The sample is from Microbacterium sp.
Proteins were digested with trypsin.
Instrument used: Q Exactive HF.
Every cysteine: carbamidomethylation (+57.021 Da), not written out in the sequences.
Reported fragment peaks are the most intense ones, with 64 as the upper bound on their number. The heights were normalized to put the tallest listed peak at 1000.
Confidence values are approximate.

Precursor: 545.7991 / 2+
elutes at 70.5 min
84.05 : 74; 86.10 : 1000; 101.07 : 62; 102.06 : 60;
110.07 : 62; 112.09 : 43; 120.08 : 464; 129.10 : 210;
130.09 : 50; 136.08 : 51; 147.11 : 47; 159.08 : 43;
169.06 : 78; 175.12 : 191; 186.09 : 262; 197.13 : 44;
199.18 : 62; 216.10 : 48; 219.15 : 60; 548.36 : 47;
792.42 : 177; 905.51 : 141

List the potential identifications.
GQIDEIIFR
Confidence: 99%

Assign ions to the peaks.
84.05 → imm(E-18)
86.10 → imm(L/I)
101.07 → imm(Q)
102.06 → imm(E)
112.09 → imm(R-17)
120.08 → imm(F)
169.06 → b2-17
175.12 → y1
186.09 → b2
792.42 → y6
905.51 → y7

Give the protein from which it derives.
ABC transporter substrate-binding protein (NMQ05_03915, A0ACD4B8U1, Microbacterium maritypicum), residues 260 to 268 (other genes whose proteins hold it: 2).

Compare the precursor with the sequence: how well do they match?
The theoretical value, m/z 545.7982, yields a relative error of +1.6 ppm.

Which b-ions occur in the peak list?
b2.

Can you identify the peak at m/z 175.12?
Assignment for m/z 175.12: y1, i.e. the last residue (R), charge 1+.